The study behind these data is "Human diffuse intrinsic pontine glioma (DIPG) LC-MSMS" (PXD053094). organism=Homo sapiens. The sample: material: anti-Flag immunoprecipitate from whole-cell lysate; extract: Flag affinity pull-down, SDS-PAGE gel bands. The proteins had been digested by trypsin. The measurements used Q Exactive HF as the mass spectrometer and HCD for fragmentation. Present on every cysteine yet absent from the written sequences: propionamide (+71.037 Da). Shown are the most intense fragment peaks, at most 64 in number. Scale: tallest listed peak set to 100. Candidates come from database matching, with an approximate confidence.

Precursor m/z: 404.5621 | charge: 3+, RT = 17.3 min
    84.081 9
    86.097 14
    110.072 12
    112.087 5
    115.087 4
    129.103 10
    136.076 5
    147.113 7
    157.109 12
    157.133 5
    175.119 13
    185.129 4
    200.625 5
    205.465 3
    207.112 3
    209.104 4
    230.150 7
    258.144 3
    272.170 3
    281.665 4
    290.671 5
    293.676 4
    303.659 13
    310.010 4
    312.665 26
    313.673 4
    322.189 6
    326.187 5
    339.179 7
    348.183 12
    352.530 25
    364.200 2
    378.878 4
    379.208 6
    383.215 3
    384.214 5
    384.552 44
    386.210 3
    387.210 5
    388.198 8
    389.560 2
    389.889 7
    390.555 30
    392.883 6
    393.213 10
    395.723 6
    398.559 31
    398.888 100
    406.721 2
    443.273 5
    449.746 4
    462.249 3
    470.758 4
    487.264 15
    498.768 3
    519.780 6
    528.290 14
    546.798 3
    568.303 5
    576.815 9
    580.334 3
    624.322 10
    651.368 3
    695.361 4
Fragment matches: [(175.12, "y1"), (272.17, "y2"), (293.68, "y5(2+)"), (406.72, "y7(2+)"), (528.29, "y9(2+)"), (352.53, "y9(3+)"), (200.63, "b3(2+)"), (313.67, "b5(2+)"), (364.20, "b6(2+)"), (470.76, "b8(2+)"), (157.11, "y1-H2O"), (519.78, "y9-NH3(2+)"), (383.22, "b3-NH3"), (462.25, "b8-NH3(2+)"), (398.56, "parent-H2O(3+)"), (398.89, "parent-NH3(3+)"), (112.09, "immonium R-NH3")]
Possible sequences:
1. RSRPETGRPR (0.75)